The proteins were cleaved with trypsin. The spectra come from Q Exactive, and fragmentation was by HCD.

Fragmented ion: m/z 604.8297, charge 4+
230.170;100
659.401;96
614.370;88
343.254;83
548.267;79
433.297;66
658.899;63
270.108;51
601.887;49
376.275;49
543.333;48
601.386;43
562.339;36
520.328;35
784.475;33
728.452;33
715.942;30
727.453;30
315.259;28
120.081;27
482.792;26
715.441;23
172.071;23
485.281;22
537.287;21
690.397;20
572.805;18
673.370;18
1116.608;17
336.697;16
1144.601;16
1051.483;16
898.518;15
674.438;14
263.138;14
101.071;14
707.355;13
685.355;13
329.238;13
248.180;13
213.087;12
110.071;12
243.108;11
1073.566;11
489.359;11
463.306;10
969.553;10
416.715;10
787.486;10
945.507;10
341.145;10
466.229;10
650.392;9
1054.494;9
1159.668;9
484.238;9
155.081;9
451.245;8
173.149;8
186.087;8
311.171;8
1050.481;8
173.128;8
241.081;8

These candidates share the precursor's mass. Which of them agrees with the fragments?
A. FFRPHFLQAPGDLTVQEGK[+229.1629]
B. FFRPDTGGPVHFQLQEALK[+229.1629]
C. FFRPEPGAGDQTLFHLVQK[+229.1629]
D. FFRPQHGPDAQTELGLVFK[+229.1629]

Option A: FFRPHFLQAPGDLTVQEGK[+229.1629]. The b and y ion matches total 13 for A, 3 for B, 2 for C and 2 for D.

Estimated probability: 0.99
Fragment assignments:
101.07: imm Q
110.07: imm H
120.08: imm F
230.17: whole tag
270.11: int(PGD)
336.70: y4-H2O(2+)
341.15: int(APGD)
376.28: y1
416.72: b6(2+)
433.30: y2
451.25: b3
484.24: int(PGDLT)
537.29: b8(2+)
562.34: y3
572.81: b9(2+)
673.37: y4-NH3
685.36: b5
690.40: y4
707.36: b12(2+)
945.51: b7
1073.57: b8
1116.61: a9
1144.60: b9